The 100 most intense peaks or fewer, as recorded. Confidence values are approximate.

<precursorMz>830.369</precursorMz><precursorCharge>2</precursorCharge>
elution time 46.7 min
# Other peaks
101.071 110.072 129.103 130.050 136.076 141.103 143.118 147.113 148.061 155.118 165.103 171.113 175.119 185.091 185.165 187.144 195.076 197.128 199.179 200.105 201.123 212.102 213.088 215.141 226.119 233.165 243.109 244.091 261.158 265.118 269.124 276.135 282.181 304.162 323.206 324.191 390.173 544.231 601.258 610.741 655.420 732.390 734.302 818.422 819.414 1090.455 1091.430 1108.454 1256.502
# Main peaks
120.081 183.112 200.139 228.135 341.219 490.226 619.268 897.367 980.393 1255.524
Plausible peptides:
- NLIFQM(+15.99)YDEGERE - almost certain
Calculated mass: 1658.7246 Da | Intensity explained: 68% | Backbone bonds with an ion: 8 of 12 | Organism: Mus musculus | Cleavage: one end was not made by the enzyme | Residues the ladder does not order: N1-L2, F4-M6, G10-E11
Peak labels: 148.061 is y(1), 304.162 is y(2), 490.226 is y(4), 619.268 is y(5), 734.302 is y(6), 897.367 is y(7), 228.135 is b(2), 341.219 is b(3), 130.050 is y(1)-H2O, 601.258 is y(5)-H2O, 980.393 is y(8)-CH4SO, 1108.454 is y(9)-CH4SO, 1255.524 is y(10)-CH4SO, 323.206 is b(3)-H2O, 324.191 is b(3)-NH3, 200.139 is a(2), 233.165 is int. IF-CO, 261.158 is int. IF, 276.135 is int. FQ, 101.071 is imm Q, 120.081 is imm F, 136.076 is imm Y

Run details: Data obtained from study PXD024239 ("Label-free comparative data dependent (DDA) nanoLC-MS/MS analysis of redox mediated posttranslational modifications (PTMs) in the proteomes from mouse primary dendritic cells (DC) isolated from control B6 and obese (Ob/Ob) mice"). Derived from Mus musculus. Proteins were proteolysed with trypsin. The peptides were measured on Q Exactive HF.